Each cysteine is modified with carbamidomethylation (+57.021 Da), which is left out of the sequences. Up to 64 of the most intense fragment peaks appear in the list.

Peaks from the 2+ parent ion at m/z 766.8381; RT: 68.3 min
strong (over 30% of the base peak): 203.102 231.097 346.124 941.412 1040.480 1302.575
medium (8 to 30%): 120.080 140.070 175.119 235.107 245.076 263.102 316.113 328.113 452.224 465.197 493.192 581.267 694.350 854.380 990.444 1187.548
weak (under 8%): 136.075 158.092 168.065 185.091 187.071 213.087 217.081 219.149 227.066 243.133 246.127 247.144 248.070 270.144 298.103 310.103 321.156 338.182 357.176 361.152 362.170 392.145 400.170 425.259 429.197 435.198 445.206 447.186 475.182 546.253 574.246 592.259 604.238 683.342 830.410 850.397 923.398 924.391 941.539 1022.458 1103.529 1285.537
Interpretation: TEDFVSCIENYR
Assignment confidence: very high
Theoretical neutral mass: 1531.6613 Da | Mass error: +0.2 ppm | Intensity explained: 88% | Backbone bonds with an ion: 10 of 11 | Source protein: WD repeat- and FYVE domain-containing protein 4 (WDFY4, Q6ZS81) | Position in protein: 2220-2231 | Taxon: Homo sapiens | Precursor neutral mass: 1531.662 Da
Fragment annotation: {"175.12": "y1", "338.18": "y2", "452.22": "y3", "581.27": "y4", "694.35": "y5", "854.38": "y6", "941.41": "y7", "1040.48": "y8", "1187.55": "y9", "1302.58": "y10", "231.10": "b2", "346.12": "b3", "493.19": "b4", "592.26": "b5", "158.09": "y1-NH3", "321.16": "y2-NH3", "435.20": "y3-NH3", "923.40": "y7-H2O", "924.39": "y7-NH3", "1285.54": "y10-NH3", "213.09": "b2-H2O", "328.11": "b3-H2O", "475.18": "b4-H2O", "574.25": "b5-H2O", "203.10": "a2", "465.20": "a4", "217.08": "internal ED-CO", "219.15": "internal FV-CO", "227.07": "internal ED-H2O", "235.11": "internal DF-CO", "243.13": "internal IE", "245.08": "internal ED", "247.14": "internal FV", "248.07": "internal SC", "263.10": "internal DF", "357.18": "internal IEN", "361.15": "internal SCI", "362.17": "internal DFV", "392.15": "internal EDF", "120.08": "imm. F", "136.08": "imm. Y"}

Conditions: organism=Homo sapiens. Conditions of this sample: clinical group: histologically normal; time: adult; material: B cells; extract: basic reversed-phase peptide fractionation; method: basic reversed-phase fractionation, LTQ Orbitrap Elite; fraction: 04. Enzyme used for proteolysis: trypsin. Acquired with HCD fragmentation.